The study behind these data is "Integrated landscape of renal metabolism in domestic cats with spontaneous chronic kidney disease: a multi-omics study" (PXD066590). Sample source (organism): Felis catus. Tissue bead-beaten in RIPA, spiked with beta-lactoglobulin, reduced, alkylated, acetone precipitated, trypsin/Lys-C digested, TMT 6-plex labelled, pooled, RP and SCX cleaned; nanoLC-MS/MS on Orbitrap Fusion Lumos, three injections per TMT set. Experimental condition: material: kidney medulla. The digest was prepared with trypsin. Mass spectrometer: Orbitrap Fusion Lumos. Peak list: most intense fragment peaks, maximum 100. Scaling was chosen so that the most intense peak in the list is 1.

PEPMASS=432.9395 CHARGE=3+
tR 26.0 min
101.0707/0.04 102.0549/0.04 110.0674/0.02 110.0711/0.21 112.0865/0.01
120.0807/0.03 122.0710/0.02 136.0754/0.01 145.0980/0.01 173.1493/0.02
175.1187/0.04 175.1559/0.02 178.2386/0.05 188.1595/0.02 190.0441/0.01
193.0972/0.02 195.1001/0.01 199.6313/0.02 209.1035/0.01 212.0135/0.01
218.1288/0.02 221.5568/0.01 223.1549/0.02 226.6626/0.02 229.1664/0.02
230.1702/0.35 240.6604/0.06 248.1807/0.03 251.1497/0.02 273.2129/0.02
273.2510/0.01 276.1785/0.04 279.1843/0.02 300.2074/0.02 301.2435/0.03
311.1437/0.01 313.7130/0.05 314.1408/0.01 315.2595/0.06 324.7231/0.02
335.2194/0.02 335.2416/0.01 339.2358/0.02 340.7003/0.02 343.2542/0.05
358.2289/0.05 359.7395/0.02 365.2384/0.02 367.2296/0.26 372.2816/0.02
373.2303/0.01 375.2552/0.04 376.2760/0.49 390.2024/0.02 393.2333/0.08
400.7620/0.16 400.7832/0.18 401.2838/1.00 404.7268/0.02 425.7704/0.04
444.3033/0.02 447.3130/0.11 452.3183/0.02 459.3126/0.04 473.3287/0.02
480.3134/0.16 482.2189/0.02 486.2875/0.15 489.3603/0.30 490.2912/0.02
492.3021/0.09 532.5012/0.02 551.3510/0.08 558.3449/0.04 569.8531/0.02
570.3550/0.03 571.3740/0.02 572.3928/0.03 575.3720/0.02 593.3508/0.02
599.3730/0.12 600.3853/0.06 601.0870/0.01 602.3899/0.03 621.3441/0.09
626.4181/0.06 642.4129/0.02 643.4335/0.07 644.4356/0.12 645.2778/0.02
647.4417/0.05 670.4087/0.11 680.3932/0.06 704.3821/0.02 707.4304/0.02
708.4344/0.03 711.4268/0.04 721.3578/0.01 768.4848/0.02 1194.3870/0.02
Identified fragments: y1 +K(+229.16) at 376.2760 | y2 +L at 489.3603 | b1 +(+229.16)-H at 367.2296 | b2 +L at 480.3134 | b2^2+ at 240.6604 | b3 +A at 551.3510 | b3^2+ at 276.1785 | b4 +E at 680.3932 | b4^2+ at 340.7003 | b5^2+ +Q at 404.7268 | a1 at 339.2358 | a2 at 452.3183 | immonium Q at 101.0707 | immonium E at 102.0549 | immonium H at 110.0711 | intact tag at 230.1702
Call: (+229.16)-HLAEQLK(+229.16) - highly likely, 95%
Mods: a TMT 6/10/11-plex tag on the N-terminus and a TMT 6/10/11-plex tag on K7; Error: -0.0 ppm; Intensity explained: 35%; Bonds covered: 6 of 6; Protein: Vitellogenin domain-containing protein (APOB, A0ABI7X5H2); Taxon: Felis catus; Precursor neutral mass: 1295.797 Da